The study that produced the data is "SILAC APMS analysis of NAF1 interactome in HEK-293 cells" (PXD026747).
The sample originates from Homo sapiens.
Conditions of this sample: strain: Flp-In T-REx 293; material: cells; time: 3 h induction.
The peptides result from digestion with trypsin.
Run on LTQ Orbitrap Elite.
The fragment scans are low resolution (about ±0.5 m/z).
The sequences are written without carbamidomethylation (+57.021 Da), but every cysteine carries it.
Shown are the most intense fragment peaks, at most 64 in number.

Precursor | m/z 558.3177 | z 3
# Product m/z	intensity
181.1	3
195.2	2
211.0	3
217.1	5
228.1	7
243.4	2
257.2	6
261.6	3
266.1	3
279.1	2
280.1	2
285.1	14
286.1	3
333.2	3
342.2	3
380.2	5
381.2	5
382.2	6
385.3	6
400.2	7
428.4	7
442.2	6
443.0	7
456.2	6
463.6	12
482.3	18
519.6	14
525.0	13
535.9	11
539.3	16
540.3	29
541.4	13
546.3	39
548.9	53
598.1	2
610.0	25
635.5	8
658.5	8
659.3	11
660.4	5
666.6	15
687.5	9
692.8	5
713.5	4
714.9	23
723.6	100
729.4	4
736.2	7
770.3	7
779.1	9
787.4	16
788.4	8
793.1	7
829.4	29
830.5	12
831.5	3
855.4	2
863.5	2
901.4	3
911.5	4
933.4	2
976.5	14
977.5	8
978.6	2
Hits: {"VQNLLGHYLIHGFR[+6.0201]": "99%"}
Elemental formula: C72[13C]6H119N23O18
Theoretical neutral mass: 1671.9305 Da
Precursor mass error: +0.5 ppm
Matched intensity: 36%
Taxon: Homo sapiens
Stretches of unproven order: L5-G6, I10-H11, G12-F13
Peak assignments:
181.1,y(1)
228.1,b(2)
342.2,b(3)
385.3,y(3)
456.2,y(7)++
463.6,b(8)++
525.0,y(8)++
540.3,a(5)
610.0,y(10)++
635.5,y(5)
666.6,y(11)++
723.6,y(12)++
787.4,y(13)++
911.5,y(7)